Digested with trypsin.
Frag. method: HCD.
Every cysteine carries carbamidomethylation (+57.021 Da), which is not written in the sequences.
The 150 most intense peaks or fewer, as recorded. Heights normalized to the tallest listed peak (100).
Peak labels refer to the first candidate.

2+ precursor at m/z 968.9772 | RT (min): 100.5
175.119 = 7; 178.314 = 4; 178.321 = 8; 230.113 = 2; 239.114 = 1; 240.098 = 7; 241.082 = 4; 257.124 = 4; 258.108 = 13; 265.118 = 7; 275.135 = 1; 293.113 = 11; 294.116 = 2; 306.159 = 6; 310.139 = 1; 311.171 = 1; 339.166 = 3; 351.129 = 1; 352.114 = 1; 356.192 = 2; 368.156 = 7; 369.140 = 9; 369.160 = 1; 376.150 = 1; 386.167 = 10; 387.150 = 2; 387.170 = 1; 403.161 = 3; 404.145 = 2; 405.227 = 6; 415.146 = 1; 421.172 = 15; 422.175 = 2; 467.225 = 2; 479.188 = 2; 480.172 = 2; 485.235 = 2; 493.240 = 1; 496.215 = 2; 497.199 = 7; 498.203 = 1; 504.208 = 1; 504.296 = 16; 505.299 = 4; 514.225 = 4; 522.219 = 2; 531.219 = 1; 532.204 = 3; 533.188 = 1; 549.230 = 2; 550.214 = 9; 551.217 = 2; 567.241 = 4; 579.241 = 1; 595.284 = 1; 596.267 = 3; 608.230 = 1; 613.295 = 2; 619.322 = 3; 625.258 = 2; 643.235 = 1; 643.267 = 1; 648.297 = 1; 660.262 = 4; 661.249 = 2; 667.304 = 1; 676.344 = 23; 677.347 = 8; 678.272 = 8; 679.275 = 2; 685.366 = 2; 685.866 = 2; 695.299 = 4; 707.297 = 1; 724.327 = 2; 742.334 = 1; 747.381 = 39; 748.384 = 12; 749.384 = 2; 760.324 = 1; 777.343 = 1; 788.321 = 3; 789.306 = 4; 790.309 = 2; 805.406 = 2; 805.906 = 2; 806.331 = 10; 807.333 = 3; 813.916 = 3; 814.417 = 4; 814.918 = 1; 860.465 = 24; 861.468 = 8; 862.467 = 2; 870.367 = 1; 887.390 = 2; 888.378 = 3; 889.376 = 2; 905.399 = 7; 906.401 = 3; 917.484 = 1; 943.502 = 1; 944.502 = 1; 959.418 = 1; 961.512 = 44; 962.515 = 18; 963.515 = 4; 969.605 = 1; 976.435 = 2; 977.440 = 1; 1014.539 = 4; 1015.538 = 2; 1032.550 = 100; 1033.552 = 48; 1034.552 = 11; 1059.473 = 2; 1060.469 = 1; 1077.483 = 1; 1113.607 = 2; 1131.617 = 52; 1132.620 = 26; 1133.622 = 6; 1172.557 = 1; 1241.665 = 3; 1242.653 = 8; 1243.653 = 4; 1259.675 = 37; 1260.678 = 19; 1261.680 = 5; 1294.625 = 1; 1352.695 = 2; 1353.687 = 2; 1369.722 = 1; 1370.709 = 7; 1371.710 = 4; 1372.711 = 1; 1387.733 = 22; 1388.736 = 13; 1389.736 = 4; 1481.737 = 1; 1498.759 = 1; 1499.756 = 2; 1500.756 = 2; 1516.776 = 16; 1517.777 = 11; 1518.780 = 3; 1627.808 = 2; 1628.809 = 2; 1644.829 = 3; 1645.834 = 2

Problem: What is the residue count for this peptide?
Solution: Residues: 17.

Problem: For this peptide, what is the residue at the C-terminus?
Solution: Arginine, R.

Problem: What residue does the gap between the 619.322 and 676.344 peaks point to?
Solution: Taking the difference yields 57.022, in agreement with glycine (G), residue mass 57.021.

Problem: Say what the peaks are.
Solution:
175.119 y1
306.159 y2
405.227 y3
504.296 y4
619.322 y5
676.344 y6
747.381 y7
860.465 y8
961.512 y9
1032.550 y10
1131.617 y11
1259.675 y12
1387.733 y13
1516.776 y14
1644.829 y15
293.113 b2
421.172 b3
550.214 b4
678.272 b5
806.331 b6
905.399 b7
976.435 b8
1077.483 b9
943.502 y9-H2O
1014.539 y10-H2O
1113.607 y11-H2O
1241.665 y12-H2O
1242.653 y12-NH3
1369.722 y13-H2O
1370.709 y13-NH3
685.366 y13-H2O^2
1498.759 y14-H2O
1499.756 y14-NH3
1627.808 y15-NH3
813.916 y15-H2O^2
403.161 b3-H2O
404.145 b3-NH3
532.204 b4-H2O
533.188 b4-NH3
660.262 b5-H2O
661.249 b5-NH3
788.321 b6-H2O
789.306 b6-NH3
887.390 b7-H2O
888.378 b7-NH3
959.418 b8-NH3
1059.473 b9-H2O
1172.557 b10-H2O
265.118 a2
522.219 a4
230.113 internal EQ-CO
240.098 internal EQ-H2O
257.124 internal QQ
258.108 internal EQ
356.192 internal QQV
368.156 internal QEQ-H2O
369.140 internal EQE-H2O
386.167 internal QEQ
387.150 internal EQE
485.235 internal EQQV
514.225 internal QEQQ
294.116 b2 isotope
369.160 internal QEQ-H2O isotope
387.170 internal QEQ isotope
422.175 b3 isotope
505.299 y4 isotope
551.217 b4 isotope
677.347 y6 isotope
679.275 b5 isotope
685.866 y13-H2O^2 isotope
748.384 y7 isotope
749.384 y7 2nd isotope
790.309 b6-NH3 isotope
807.333 b6 isotope
814.417 y15-H2O^2 isotope
814.918 y15-H2O^2 2nd isotope
861.468 y8 isotope
862.467 y8 2nd isotope
889.376 b7-NH3 isotope
906.401 b7 isotope
944.502 y9-H2O isotope
962.515 y9 isotope
963.515 y9 2nd isotope
977.440 b8 isotope
1015.538 y10-H2O isotope
1033.552 y10 isotope
1034.552 y10 2nd isotope
1060.469 b9-H2O isotope
1132.620 y11 isotope
1133.622 y11 2nd isotope
1243.653 y12-NH3 isotope
1260.678 y12 isotope
1261.680 y12 2nd isotope
1371.710 y13-NH3 isotope
1372.711 y13-NH3 2nd isotope
1388.736 y13 isotope
1389.736 y13 2nd isotope
1500.756 y14-NH3 isotope
1517.777 y14 isotope
1518.780 y14 2nd isotope
1628.809 y15-NH3 isotope
1645.834 y15 isotope

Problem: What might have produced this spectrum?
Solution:
- YEQEQQVATLAGDVVMR 0.99